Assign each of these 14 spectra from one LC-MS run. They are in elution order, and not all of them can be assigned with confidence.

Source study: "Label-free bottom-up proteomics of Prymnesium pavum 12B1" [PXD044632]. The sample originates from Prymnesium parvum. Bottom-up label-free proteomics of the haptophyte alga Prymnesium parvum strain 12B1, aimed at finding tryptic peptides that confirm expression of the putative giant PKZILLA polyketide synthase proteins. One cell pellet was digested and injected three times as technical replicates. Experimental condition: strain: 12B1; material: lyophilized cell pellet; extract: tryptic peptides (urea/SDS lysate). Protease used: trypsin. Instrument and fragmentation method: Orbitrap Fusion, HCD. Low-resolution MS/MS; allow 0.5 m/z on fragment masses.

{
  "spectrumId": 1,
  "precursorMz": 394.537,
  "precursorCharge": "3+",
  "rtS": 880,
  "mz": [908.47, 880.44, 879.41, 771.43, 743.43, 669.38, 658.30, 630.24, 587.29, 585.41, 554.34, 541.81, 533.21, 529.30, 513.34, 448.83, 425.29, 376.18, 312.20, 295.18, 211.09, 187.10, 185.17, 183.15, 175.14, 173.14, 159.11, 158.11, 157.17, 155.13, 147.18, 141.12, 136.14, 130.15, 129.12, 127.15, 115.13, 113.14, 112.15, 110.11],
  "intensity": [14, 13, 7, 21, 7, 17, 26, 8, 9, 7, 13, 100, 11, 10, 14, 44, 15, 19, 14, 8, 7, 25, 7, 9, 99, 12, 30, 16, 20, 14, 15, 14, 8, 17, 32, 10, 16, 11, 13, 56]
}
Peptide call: VGEARDELHR
Assignment confidence: near certain
Alternative assignments: -
Matched peaks: 175.14 (y1), 312.20 (y2), 425.29 (y3), 554.34 (y4), 669.38 (y5), 448.83 (y7(2+)), 541.81 (y9(2+)), 295.18 (y2-NH3), 879.41 (y7-NH3), 129.12 (a2), 157.17 (b2 or y1-H2O), 513.34 (b5 or y8(2+)), 110.11 (imm H)

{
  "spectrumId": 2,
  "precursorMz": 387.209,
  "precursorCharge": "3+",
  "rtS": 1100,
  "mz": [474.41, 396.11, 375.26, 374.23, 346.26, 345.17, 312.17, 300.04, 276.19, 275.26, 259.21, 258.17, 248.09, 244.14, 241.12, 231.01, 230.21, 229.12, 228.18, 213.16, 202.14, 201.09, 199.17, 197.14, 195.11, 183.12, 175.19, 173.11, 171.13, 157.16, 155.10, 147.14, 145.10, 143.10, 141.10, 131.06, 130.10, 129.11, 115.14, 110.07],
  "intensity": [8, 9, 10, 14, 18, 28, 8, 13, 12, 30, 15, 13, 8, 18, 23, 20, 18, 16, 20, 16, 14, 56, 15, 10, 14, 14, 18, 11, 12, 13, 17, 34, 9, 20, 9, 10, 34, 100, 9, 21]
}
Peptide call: unidentified

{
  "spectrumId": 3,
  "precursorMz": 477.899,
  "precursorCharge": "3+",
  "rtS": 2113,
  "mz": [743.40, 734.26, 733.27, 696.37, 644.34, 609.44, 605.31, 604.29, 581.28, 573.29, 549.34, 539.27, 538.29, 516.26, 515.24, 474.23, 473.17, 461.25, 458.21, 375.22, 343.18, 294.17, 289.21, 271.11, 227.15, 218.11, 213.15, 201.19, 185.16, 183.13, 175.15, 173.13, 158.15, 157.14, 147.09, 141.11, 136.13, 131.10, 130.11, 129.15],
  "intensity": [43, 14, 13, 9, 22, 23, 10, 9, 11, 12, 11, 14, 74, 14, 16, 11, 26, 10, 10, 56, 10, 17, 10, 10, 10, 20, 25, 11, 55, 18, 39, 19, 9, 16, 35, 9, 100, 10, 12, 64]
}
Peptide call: not identified

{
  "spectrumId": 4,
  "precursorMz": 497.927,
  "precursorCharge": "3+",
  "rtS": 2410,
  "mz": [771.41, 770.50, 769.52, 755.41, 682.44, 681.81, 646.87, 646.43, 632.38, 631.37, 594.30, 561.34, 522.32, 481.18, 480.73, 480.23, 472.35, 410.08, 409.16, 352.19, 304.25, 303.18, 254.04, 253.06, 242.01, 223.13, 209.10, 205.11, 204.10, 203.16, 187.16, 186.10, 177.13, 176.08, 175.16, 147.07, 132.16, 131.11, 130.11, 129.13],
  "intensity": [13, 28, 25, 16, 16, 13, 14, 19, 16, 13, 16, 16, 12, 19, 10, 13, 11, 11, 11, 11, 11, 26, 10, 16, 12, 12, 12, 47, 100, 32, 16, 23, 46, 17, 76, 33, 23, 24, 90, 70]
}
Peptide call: no confident match

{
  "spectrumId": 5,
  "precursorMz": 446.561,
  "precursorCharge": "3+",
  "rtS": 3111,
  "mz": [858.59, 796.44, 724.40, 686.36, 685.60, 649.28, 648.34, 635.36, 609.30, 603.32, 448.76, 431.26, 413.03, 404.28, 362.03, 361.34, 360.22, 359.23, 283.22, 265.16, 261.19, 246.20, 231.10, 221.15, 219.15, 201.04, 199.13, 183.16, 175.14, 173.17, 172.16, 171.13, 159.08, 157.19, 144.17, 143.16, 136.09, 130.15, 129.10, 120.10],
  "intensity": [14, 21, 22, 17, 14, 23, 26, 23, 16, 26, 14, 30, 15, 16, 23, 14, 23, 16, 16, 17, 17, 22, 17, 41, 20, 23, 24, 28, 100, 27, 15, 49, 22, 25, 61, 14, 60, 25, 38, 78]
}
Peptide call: not identified

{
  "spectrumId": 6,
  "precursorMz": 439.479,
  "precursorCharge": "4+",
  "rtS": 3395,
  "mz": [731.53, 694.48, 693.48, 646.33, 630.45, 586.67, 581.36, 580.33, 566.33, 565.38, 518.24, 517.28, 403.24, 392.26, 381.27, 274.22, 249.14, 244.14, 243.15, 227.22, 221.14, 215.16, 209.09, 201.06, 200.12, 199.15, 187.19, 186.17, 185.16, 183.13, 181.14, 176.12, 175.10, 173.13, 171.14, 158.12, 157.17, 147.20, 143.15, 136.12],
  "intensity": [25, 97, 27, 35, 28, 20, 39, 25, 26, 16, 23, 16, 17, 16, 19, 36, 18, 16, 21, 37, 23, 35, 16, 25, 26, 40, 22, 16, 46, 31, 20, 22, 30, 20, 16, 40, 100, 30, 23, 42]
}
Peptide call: ILEPLQDYHKDEVR
Assignment confidence: near certain
Alternative assignments: -
Matched peaks: 175.10 (y1), 274.22 (y2), 403.24 (y3), 518.24 (y4), 646.33 (y5), 392.26 (y6(2+)), 227.22 (b2), 566.33 (b5), 694.48 (b6), 157.17 (y1-H2O), 209.09 (b2-H2O), 199.15 (a2), 136.12 (imm Y)

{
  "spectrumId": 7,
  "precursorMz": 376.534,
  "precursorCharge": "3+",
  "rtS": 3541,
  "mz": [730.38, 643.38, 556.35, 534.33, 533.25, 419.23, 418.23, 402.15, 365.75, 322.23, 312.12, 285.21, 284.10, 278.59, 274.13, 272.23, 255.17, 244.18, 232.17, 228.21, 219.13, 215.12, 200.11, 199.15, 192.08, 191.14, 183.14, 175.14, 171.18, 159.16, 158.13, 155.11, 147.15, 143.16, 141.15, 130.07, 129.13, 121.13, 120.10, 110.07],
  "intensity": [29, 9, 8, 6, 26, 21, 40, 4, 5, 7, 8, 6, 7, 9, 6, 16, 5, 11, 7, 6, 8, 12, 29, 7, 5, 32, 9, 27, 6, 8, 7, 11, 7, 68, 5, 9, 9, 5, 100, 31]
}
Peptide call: GLNISSHFPR
Assignment confidence: near certain
Alternative assignments: -
Matched peaks: 175.14 (y1), 272.23 (y2), 419.23 (y3), 556.35 (y4), 643.38 (y5), 322.23 (y5(2+)), 215.12 (y5(3+)), 730.38 (y6), 365.75 (y6(2+)), 244.18 (y6(3+)), 171.18 (b2), 285.21 (b3), 158.13 (y1-NH3), 255.17 (y2-NH3), 402.15 (y3-NH3), 143.16 (a2), 110.07 (imm H), 120.10 (imm F)

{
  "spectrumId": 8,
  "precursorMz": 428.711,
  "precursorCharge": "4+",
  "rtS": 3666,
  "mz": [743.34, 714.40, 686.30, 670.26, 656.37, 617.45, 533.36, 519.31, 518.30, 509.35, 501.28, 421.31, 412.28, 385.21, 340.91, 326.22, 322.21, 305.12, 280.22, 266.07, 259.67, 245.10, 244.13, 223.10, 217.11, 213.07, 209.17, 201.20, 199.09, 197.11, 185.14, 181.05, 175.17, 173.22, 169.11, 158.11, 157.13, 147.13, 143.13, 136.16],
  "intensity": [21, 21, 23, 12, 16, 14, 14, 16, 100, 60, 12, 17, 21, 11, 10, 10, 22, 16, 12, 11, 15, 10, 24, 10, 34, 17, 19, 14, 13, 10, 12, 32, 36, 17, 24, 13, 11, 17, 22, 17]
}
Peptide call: DENNRPTMHVPVFR
Assignment confidence: near certain
Alternative assignments: -
Matched peaks: 175.17 (y1), 322.21 (y2), 421.31 (y3), 518.30 (y4), 617.45 (y5), 157.13 (y1-H2O), 158.11 (y1-NH3), 501.28 (y4-NH3), 217.11 (a2), 519.31 (y4 iso1)

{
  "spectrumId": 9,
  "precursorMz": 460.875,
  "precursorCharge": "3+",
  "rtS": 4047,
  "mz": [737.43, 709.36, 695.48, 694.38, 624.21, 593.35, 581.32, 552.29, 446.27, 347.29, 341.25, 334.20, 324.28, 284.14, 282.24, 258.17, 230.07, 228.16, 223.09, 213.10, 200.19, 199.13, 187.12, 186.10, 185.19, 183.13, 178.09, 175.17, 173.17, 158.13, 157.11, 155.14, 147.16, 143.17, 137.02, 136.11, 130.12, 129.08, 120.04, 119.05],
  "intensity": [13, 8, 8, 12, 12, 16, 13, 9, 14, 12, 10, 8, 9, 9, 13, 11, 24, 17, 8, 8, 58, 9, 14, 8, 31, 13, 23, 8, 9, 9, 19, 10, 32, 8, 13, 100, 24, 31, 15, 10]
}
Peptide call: none found

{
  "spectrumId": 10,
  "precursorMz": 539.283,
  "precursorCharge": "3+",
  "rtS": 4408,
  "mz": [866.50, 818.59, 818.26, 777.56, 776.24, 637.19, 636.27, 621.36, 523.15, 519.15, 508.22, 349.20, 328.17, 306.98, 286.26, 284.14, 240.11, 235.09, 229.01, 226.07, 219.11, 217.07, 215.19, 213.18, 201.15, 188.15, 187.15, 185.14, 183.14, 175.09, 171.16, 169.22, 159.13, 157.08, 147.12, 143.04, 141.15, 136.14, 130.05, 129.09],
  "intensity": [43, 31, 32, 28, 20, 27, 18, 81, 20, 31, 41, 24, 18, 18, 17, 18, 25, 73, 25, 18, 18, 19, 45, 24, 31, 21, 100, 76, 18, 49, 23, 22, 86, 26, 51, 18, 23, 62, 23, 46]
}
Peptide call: none found

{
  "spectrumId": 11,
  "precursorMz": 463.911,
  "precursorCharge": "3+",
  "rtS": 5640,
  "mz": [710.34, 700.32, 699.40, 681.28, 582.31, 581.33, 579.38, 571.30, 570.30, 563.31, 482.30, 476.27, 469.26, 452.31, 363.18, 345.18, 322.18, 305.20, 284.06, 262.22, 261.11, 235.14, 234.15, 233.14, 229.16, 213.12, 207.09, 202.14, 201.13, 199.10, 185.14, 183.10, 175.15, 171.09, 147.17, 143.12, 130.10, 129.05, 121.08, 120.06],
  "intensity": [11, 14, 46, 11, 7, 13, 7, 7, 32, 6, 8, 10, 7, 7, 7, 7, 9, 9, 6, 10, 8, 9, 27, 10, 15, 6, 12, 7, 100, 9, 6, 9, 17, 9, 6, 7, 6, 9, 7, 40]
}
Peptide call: TPPEGVVSFLESK
Assignment confidence: very likely
Alternative assignments: -
Matched peaks: 147.17 (y1), 234.15 (y2), 363.18 (y3), 476.27 (y4), 710.34 (y6), 199.10 (b2), 482.30 (b5), 581.33 (b6), 129.05 (y1-H2O), 345.18 (y3-H2O), 563.31 (b6-H2O), 171.09 (a2), 120.06 (imm F)

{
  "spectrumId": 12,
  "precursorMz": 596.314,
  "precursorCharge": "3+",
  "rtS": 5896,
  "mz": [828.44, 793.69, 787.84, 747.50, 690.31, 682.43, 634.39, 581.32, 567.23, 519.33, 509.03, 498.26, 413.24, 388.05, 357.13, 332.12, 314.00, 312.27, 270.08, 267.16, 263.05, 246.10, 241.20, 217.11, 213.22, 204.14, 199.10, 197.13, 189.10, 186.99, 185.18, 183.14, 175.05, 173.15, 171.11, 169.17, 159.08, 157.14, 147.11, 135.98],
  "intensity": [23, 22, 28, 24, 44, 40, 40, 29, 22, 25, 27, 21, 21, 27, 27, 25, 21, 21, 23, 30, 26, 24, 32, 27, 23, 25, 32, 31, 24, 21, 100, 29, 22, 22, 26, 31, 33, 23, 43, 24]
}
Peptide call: no reliable match

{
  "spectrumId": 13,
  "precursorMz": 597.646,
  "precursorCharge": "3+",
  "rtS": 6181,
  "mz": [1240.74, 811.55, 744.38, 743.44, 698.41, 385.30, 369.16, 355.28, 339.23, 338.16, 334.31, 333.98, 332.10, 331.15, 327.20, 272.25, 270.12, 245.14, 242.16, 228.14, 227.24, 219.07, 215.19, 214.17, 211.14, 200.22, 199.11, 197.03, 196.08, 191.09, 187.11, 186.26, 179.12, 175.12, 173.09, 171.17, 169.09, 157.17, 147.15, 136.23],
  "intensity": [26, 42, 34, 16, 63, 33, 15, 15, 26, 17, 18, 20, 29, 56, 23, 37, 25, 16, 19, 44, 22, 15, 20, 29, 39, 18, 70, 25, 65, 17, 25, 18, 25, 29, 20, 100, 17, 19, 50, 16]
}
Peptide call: unassigned

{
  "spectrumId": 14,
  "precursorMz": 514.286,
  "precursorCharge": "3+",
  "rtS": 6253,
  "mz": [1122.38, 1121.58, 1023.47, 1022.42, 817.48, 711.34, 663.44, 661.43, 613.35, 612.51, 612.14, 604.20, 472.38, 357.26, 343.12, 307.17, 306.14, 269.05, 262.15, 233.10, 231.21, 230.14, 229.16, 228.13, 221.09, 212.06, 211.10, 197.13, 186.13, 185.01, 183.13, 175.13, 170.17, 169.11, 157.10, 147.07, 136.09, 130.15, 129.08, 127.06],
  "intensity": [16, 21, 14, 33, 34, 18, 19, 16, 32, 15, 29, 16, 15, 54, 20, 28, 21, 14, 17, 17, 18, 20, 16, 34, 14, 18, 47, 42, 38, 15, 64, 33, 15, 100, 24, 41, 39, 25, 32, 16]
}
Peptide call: unknown